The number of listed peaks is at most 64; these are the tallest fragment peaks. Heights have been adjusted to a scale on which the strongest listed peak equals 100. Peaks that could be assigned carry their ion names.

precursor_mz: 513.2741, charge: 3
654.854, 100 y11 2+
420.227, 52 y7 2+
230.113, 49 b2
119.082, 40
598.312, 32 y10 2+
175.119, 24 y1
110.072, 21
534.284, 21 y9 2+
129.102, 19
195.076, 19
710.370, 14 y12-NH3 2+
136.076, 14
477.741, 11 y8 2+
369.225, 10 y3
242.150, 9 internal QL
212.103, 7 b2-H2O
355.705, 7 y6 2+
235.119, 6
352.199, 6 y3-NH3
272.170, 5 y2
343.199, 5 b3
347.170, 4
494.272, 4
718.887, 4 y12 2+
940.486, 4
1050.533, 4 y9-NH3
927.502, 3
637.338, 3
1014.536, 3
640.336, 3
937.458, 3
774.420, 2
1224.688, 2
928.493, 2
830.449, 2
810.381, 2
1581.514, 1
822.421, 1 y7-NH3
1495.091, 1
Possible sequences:
#1 TQLQLDERANPPR (prob. 99%)
Mods: none | Formula: C64H108N22O22 | Error: -0.2 ppm | Bonds covered: 10 of 12 | Neutral mass: 1536.800 Da

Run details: Sample source (organism): Mus musculus. Conditions of this sample: material: nuclear extract; extract: GFP-trap immunoprecipitate. Protease for the digest: trypsin. How were the spectra acquired? On Q Exactive HF-X, using HCD.